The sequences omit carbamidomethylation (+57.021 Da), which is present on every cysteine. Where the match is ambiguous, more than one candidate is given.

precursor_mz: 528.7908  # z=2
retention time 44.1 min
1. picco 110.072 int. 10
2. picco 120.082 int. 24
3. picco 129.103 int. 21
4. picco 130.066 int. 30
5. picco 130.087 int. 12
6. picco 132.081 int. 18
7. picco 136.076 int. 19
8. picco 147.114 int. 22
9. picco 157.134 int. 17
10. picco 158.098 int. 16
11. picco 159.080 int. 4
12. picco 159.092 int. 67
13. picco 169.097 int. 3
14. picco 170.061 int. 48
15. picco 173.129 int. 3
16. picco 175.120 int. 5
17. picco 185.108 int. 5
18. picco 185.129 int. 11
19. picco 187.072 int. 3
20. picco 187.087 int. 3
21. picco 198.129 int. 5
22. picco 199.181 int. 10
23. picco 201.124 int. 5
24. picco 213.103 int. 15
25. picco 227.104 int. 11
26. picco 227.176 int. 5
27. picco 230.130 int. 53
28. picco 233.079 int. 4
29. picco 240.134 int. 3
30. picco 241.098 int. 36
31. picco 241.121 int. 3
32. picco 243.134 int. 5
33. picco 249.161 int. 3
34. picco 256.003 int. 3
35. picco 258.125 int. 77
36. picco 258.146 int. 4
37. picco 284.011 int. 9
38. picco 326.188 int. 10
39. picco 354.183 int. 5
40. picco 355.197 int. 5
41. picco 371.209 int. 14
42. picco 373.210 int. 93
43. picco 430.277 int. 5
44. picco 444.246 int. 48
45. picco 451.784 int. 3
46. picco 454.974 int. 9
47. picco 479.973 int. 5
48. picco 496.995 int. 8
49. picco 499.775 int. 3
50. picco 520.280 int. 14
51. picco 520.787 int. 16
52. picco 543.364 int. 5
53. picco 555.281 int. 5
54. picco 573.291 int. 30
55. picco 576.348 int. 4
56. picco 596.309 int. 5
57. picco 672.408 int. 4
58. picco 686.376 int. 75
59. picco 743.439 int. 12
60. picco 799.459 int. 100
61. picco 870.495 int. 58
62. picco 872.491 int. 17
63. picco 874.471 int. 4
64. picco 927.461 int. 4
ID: WAILEAPEK
Posterior probability: 99%
Modifications: none; Molecular formula: C50H77N11O14; Taxon: Homo sapiens; Measured neutral mass: 1055.567 Da; Order taken from the database: P7-E8
Peak identities: 129.103 (y1-H2O), 130.087 (y1-NH3), 147.114 (y1), 157.134 (internal AI-CO), 159.092 (immonium W), 169.097 (internal AP), 185.129 (internal AI), 199.181 (internal IL-CO), 227.104 (internal PE), 227.176 (internal IL), 230.130 (a2), 243.134 (internal LE), 258.125 (b2), 258.146 (y2-H2O), 355.197 (y3-H2O), 371.209 (b3), 373.210 (y3), 444.246 (y4), 520.280 (precursor-NH3(2+)), 555.281 (y5-H2O), 573.291 (y5), 686.376 (y6), 799.459 (y7), 870.495 (y8)

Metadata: Taxon: Homo sapiens. Peptides were generated by digestion with trypsin. Fragmentation technique: HCD.